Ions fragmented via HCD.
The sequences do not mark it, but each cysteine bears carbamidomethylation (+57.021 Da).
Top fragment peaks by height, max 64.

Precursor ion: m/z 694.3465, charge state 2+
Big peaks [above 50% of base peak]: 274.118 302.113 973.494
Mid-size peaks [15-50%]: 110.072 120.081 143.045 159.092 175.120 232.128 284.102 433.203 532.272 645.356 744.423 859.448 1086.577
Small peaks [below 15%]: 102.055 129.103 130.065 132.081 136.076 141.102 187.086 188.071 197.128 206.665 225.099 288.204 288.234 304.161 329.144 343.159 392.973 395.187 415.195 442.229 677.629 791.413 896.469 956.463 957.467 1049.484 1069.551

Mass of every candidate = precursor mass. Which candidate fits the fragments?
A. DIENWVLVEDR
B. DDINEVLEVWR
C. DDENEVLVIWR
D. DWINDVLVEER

The answer is DWINDVLVEER, option D.

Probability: 99%
Annotation:
* 102.055 = immonium E
* 159.092 = immonium W
* 175.120 = y1
* 274.118 = a2
* 284.102 = b2-H2O
* 302.113 = b2
* 304.161 = y2
* 329.144 = internal NDV
* 343.159 = internal IND
* 415.195 = b3
* 433.203 = y3
* 442.229 = internal INDV
* 532.272 = y4
* 645.356 = y5
* 744.423 = y6
* 859.448 = y7
* 956.463 = y8-NH3
* 973.494 = y8
* 1069.551 = y9-NH3
* 1086.577 = y9